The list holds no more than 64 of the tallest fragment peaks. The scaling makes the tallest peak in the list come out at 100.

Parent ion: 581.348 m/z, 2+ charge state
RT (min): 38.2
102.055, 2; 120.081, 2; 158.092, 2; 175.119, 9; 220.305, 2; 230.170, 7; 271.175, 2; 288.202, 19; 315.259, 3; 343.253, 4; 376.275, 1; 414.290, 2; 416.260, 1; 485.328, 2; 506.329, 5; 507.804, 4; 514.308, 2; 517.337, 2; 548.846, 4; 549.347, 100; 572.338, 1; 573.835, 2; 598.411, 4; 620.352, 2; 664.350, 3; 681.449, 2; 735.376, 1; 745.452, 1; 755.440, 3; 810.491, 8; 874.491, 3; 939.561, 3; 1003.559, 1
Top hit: (tmt)-LAALM(ox)EIR (0.99)
Modifications: a TMT 6/10/11-plex tag on the N-terminus and oxidation on M5
Calculated mass: 1160.6790 Da
Matched intensity: 83%
Cleavages seen: 7 of 7
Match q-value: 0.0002
Measured neutral mass: 1160.681 Da
What each peak is:
* 102.055 = imm E
* 158.092 = y_1-NH3
* 175.119 = y_1
* 230.170 = cleaved tag
* 271.175 = y_2-NH3
* 288.202 = y_2
* 315.259 = a_1
* 343.253 = b_1
* 414.290 = b_2
* 485.328 = b_3
* 549.347 = prec-CH4SO++
* 572.338 = prec-H2O++
* 598.411 = b_4
* 681.449 = b_5-CH4SO
* 745.452 = b_5
* 755.440 = y_7-CH4SO
* 810.491 = b_6-CH4SO
* 874.491 = b_6

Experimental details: Taxonomy: Oceanidesulfovibrio marinus. Experimental condition: run type: fraction series; strain: CS1; material: cells. Peptides were generated by digestion with trypsin. Instrument: Q Exactive Plus; fragmentation: HCD.